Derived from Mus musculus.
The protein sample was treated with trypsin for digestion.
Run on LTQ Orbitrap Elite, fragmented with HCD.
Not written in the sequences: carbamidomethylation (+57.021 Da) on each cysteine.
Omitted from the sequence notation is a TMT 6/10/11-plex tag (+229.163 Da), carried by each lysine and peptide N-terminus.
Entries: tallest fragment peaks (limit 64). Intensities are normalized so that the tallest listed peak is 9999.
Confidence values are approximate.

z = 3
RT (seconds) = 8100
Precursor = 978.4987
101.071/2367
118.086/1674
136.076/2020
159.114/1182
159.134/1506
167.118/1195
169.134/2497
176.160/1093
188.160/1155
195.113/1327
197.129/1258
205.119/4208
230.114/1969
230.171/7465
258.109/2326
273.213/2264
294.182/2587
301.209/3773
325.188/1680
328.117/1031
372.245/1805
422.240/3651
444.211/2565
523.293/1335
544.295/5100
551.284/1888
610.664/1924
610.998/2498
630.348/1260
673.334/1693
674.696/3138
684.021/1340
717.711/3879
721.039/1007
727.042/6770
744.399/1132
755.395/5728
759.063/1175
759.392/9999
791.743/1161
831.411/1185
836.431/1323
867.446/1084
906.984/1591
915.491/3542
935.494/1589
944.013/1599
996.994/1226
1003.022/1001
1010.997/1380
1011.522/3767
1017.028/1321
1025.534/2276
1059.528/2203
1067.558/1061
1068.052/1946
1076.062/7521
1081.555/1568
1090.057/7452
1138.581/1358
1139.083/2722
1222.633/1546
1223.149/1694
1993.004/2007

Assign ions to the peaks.
118.086 = y1, 205.119 = y2, 755.395 = y7, 301.209 = b1, 372.245 = b2, 544.295 = b4, 673.334 = b5, 831.411 = b7, 630.348 = b9++, 744.399 = b11++, 915.491 = b14++, 944.013 = b15++, 1025.534 = b16++, 1090.057 = b17++, 1138.581 = b18++, 444.211 = y4-H2O, 906.984 = b14-NH3++, 935.494 = b15-NH3++, 1017.028 = b16-NH3++, 1081.555 = b17-NH3++, 273.213 = a1, 230.114 = internal-TGA, 294.182 = internal-PPV, 325.188 = internal-PVQ, 422.240 = internal-PPVQ, 551.284 = internal-PPVQE, 101.071 = immonium Q, 136.076 = immonium Y, 230.171 = intact tag, 1139.083 = b18++ isotope

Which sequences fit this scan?
AAGDETGAKVERADGYEPPVQESV
Estimated confidence: near certain, 99%

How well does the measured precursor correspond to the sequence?
The m/z calculates to 978.5013, so the error is -2.6 ppm.

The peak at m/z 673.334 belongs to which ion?
That peak, m/z 673.334, is b5: the first 5 residues (AAGDE), charge 1+.